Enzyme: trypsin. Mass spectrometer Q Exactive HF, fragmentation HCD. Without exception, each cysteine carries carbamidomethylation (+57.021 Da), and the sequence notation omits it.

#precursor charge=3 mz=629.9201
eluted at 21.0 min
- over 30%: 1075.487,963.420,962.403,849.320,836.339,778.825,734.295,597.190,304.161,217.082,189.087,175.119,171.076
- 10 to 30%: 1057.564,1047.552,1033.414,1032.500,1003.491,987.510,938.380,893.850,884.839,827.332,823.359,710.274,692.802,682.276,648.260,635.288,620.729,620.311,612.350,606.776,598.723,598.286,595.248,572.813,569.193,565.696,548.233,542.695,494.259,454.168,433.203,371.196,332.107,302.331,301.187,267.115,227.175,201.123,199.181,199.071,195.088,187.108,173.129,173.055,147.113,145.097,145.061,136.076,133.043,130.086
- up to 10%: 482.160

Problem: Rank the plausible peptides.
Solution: TDDGDDGHLIDGEDEER [0.99]

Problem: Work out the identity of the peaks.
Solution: 145.061 = internal DG-CO, 173.055 = internal DG, 175.119 = y1, 189.087 = a2, 195.088 = internal GH, 199.071 = b2-H2O, 199.181 = internal LI-CO, 217.082 = b2, 227.175 = internal LI, 304.161 = y2, 332.107 = b3, 433.203 = y3, 548.233 = y4, 606.776 = y10++, 635.288 = y11++, 692.802 = y12++, 734.295 = y6, 778.825 = y14++, 827.332 = y15-H2O++, 836.339 = y15++, 849.320 = y7, 884.839 = y16-H2O++, 893.850 = y16++, 962.403 = y8, 1075.487 = y9

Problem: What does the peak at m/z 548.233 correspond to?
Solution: You are looking at y4 at m/z 548.233, which corresponds to the last 4 residues (DEER), charge 1+.